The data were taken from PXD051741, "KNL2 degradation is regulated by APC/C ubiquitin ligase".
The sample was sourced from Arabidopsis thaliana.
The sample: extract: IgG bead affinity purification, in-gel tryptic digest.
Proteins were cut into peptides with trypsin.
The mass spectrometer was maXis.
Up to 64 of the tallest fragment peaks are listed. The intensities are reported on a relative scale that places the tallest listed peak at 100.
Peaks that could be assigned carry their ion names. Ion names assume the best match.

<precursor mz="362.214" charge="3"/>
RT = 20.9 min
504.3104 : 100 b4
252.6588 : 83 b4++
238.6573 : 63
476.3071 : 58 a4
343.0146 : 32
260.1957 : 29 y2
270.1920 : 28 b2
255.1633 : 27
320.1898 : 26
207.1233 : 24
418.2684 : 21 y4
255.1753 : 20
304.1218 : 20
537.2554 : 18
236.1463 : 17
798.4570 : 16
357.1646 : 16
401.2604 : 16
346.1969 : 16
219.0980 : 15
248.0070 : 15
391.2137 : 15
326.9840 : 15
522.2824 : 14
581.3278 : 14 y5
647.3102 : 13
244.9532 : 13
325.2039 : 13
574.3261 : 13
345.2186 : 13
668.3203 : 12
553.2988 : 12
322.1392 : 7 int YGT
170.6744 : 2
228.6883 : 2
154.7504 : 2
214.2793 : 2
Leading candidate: LRPHYGTLK
Certainty: 90%
Other contenders: none close
Calculated mass: 1083.6189 Da; Intensity explained: 41%; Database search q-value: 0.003; Protein match: 26S proteasome non-ATPase regulatory subunit 2 homolog A (RPN1A, Q9SIV2); Species: Arabidopsis thaliana; Peptide ends: one end was not made by the enzyme; Order taken from the database: L1-R2, P3-H4, G6-T7, L8-K9